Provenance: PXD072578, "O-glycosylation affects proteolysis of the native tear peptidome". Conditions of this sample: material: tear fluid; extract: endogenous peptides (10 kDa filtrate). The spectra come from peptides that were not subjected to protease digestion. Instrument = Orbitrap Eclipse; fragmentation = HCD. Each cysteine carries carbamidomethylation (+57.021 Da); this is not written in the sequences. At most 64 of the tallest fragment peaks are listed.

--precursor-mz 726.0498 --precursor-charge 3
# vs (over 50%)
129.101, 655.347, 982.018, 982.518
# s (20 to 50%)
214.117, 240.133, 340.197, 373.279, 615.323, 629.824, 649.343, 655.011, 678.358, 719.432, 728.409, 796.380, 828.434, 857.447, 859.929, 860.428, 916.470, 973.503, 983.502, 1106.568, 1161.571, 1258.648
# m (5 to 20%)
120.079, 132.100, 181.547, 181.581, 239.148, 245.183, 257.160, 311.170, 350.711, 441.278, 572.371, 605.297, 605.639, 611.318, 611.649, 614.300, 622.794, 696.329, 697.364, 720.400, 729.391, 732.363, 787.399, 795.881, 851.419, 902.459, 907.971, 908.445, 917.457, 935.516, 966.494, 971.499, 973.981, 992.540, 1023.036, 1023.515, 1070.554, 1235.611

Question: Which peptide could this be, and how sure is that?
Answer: GGVPGGKQFIENGSEFAQKLL, almost certain, 99%

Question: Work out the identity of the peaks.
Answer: Imm-F (120.079), y1 (132.100), b3 (214.117), y2 (245.183), b4 (311.170), internal PGGK (340.197), y3 (373.279), internal AQKL (441.278), y5 (572.371), internal PGGKQF (615.323), y18(3+) (655.011), y18(3+) M+1 (655.347), y6 (719.432), b9 (828.434), y8 (935.516), b19(2+) (966.494), y18-17(2+) (973.503), y18(2+) (982.018), y18(2+) M+1 (982.518), y9 (992.540), b20(2+) (1023.036), b11 (1070.554), y10 (1106.568), y11 (1235.611)